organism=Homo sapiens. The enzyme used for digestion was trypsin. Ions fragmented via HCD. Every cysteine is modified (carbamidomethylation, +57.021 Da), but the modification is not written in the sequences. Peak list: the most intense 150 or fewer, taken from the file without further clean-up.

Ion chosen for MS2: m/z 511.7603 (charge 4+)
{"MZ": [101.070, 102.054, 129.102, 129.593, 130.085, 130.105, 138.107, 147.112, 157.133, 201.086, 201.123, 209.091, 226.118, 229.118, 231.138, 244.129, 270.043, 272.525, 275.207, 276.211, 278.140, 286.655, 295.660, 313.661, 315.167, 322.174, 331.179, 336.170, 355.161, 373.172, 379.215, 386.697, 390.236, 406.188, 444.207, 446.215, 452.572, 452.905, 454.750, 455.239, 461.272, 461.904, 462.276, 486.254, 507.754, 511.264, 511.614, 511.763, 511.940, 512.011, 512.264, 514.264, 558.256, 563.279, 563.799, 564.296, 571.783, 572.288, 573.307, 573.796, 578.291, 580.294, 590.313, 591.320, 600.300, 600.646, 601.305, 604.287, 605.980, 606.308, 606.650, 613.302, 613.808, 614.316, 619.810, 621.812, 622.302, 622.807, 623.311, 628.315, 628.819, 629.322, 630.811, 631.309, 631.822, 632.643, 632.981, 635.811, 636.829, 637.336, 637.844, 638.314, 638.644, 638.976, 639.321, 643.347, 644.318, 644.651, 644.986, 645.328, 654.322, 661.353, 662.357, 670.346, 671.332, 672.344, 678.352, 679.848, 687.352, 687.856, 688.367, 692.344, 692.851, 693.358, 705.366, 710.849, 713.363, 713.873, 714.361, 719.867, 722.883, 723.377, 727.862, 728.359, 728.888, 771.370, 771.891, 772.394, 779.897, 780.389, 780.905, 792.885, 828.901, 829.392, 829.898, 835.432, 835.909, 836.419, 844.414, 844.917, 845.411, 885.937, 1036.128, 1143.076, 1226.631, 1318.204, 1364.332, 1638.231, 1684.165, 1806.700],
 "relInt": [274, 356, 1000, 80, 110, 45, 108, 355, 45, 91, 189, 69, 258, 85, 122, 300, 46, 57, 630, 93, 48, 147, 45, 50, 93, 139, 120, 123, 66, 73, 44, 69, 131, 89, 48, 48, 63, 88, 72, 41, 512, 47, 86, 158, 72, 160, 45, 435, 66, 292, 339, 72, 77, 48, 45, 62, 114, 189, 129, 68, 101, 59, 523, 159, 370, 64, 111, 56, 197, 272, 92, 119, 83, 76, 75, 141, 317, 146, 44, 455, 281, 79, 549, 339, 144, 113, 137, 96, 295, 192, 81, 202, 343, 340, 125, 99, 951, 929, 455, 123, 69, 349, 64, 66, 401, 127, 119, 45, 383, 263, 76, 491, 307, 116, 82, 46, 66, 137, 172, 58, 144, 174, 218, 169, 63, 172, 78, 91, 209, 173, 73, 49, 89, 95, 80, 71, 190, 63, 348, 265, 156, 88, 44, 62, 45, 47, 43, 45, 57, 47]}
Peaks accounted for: 147.112: y1 | 275.207: y2 | 138.107: y2^2 | 390.236: y3 | 461.272: y4 | 231.138: y4^2 | 590.313: y5 | 295.660: y5^2 | 661.353: y6 | 331.179: y6^2 | 573.307: y10^2 | 630.811: y11^2 | 687.352: y12^2 | 779.897: y14^2 | 844.414: y15^2 | 563.279: y15^3 | 605.980: y16^3 | 644.318: y17^3 | 229.118: b2 | 486.254: b4 | 600.300: b5 | 671.332: b6 | 336.170: b6^2 | 563.799: b10^2 | 628.315: b11^2 | 692.344: b12^2 | 461.904: b12^3 | 727.862: b13^2 | 129.102: y1-18 | 130.085: y1-17 | 129.593: y2-17^2 | 286.655: y5-18^2 | 643.347: y6-18 | 322.174: y6-18^2 | 386.697: y7-17^2 | 564.296: y10-18^2 | 621.812: y11-18^2 | 622.302: y11-17^2 | 678.352: y12-18^2 | 713.873: y13-18^2 | 714.361: y13-17^2 | 771.370: y14-17^2 | 835.909: y15-17^2 | 619.810: b11-17^2 | 201.123: a2 | 511.763: parent^4 | 201.086: int(AE) | 244.129: int(DK) | 315.167: int(ADK) | 355.161: int(DKE-18) | 373.172: int(DKE) | 444.207: int(EADK) | 101.070: imm. Q | 102.054: imm. E | 130.105: y1-18+i | 276.211: y2+i | 462.276: y4+i | 512.011: parent^4+i | 512.264: parent^4+2i | 591.320: y5+i | 601.305: b5+i | 622.807: y11-17^2+i | 623.311: y11-17^2+2i | 628.819: b11^2+i | 629.322: b11^2+2i | 631.309: y11^2+i | 644.651: y17^3+i | 644.986: y17^3+2i | 662.357: y6+i | 687.856: y12^2+i | 692.851: b12^2+i | 693.358: b12^2+2i | 728.359: b13^2+i | 836.419: y15-17^2+i | 844.917: y15^2+i | 845.411: y15^2+2i
Peptide call: LDKENALDRAEQAEADKK, 50%; LDKENAIDRAEQAEADKK, 50%
The sequence fits with Ile and with Leu.
Precursor neutral mass: 2043.012 Da